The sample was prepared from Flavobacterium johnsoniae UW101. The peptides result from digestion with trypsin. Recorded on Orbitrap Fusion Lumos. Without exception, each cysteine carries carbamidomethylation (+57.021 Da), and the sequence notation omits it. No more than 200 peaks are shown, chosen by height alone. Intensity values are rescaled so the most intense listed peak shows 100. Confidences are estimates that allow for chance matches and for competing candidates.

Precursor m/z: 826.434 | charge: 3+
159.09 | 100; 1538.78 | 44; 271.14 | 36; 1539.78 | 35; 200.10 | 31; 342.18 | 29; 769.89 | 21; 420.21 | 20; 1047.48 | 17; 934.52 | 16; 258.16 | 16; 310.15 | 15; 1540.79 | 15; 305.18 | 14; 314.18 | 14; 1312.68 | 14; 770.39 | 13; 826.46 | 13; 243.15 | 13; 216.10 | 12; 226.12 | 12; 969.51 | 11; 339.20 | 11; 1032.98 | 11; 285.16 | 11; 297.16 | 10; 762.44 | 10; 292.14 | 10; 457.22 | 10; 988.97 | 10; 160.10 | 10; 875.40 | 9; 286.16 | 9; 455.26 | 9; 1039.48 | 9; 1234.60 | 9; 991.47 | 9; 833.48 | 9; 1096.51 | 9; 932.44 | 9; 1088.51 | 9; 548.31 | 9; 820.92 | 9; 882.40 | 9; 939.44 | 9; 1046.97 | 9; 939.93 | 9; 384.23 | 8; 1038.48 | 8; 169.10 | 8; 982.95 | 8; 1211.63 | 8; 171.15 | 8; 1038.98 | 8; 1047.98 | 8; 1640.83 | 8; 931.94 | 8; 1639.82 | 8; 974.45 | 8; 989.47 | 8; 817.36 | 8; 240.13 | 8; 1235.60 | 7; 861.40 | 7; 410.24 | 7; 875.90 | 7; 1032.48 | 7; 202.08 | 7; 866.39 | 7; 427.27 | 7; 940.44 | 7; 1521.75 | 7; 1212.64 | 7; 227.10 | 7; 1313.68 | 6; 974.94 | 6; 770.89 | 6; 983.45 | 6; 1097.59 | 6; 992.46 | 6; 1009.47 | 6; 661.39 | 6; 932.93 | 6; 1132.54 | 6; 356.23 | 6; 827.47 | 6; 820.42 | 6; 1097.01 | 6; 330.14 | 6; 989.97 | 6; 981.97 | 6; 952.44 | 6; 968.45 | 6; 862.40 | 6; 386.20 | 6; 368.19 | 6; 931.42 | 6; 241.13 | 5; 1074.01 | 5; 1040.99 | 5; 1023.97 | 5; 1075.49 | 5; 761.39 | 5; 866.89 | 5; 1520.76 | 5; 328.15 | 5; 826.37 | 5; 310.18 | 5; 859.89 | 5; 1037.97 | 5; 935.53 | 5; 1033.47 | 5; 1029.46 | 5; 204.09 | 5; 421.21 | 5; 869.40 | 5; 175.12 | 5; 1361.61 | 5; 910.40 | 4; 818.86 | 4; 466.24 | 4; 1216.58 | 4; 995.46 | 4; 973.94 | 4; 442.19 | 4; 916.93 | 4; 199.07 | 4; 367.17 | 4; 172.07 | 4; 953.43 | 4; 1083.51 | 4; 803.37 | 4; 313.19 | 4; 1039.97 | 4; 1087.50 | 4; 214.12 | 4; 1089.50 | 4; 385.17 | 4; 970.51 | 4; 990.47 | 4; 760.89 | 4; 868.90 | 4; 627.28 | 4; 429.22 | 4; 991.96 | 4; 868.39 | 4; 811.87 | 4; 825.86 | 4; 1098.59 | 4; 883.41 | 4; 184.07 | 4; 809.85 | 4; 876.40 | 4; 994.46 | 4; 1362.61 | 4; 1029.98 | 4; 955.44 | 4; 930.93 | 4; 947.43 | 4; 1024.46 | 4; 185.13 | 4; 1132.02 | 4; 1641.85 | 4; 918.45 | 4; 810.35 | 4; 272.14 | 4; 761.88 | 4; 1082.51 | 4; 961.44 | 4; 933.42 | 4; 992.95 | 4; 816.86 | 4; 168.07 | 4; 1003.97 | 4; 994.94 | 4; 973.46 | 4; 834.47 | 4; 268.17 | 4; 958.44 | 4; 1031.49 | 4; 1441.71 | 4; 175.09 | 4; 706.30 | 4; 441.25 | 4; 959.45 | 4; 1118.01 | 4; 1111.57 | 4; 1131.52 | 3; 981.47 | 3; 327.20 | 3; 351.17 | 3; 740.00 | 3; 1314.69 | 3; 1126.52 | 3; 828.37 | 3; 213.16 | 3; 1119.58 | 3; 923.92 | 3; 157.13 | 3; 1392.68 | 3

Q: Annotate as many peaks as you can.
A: 305.18 [y3 +GTK]; 420.21 [y4 +N[Deamidated]]; 548.31 [y5 +K]; 661.39 [y6 +L]; 762.44 [y7 +T]; 833.48 [y8 +A]; 934.52 [y9 +T]; 1097.59 [y10 +Y]; 1211.63 [y11 +N]; 1312.68 [y12 +T]; 1441.71 [y13 +E]; 1538.78 [y14 +P]; 769.89 [y14++]; 1639.82 [y15 +T]; 820.42 [y15++]; 200.10 [b3 +AAG]; 271.14 [b4 +A]; 342.18 [b5 +A]; 455.26 [b6 +I]; 1520.76 [y14-H2O]; 1521.75 [y14-NH3]; 760.89 [y14-H2O++]; 761.39 [y14-NH3++]; 243.15 [a4]; 314.18 [a5]; 427.27 [a6]; 285.16 [int NGL]; 313.19 [int GAAI]; 327.20 [int IVN]; 328.15 [int TPE]; 384.23 [int IVNG]; 386.20 [int NGLT]; 442.19 [int PETN]; 272.14 [b4 M+1]; 421.21 [y4 M+1]; 761.88 [y14-NH3++ M+1]; 770.39 [y14++ M+1]; 770.89 [y14++ M+2]; 820.92 [y15++ M+1]; 834.47 [y8 M+1]; 935.53 [y9 M+1]; 1098.59 [y10 M+1]; 1212.64 [y11 M+1]; 1313.68 [y12 M+1]; 1314.69 [y12 M+2]; 1539.78 [y14 M+1]; 1540.79 [y14 M+2]; 1640.83 [y15 M+1]

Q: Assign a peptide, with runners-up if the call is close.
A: AAGAAIVNGLTPETNYTATLKN[Deamidated]GTK 99%

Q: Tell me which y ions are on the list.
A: y3, y4, y5, y6, y7, y8, y9, y10, y11, y12, y13, y14 and y15.

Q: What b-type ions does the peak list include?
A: b3, b4, b5 and b6.

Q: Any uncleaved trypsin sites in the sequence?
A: Missed sites: 1, after K21.